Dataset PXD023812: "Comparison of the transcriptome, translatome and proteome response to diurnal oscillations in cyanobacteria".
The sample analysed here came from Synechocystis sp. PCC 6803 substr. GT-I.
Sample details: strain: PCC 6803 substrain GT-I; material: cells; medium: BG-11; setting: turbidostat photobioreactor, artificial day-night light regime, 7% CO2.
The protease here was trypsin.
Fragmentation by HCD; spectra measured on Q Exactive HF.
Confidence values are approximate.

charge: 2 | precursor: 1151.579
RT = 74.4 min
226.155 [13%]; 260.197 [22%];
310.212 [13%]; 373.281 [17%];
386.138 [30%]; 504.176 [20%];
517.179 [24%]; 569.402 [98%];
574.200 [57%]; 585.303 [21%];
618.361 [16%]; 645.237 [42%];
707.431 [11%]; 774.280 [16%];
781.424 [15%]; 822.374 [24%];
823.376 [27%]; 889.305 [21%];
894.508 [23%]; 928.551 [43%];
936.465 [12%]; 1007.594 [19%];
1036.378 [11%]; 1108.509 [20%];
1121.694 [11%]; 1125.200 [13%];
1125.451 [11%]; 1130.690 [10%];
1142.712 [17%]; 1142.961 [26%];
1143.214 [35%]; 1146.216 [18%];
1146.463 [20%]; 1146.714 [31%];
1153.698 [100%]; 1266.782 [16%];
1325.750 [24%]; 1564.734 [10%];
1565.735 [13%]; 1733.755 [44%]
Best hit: C[Pyro-carbamidomethyl]IEMGAEDFLPKPFDPVLLK (moderate, 70%)
Observed mass: 2301.143 Da
Marked peaks: y10 = 1153.698; y5 = 569.402; b5 = 574.200; b15 = 1733.755; y8 = 928.551; b6 = 645.237; b3 = 386.138; b4 = 517.179; y2 = 260.197; b8 = 889.305; PKPFD internal = 585.303; y3 = 373.281; b7 = 774.280; y11 = 1266.782; PK internal = 226.155; PVL internal = 310.212; y12²⁺ = 707.431; b9 = 1036.378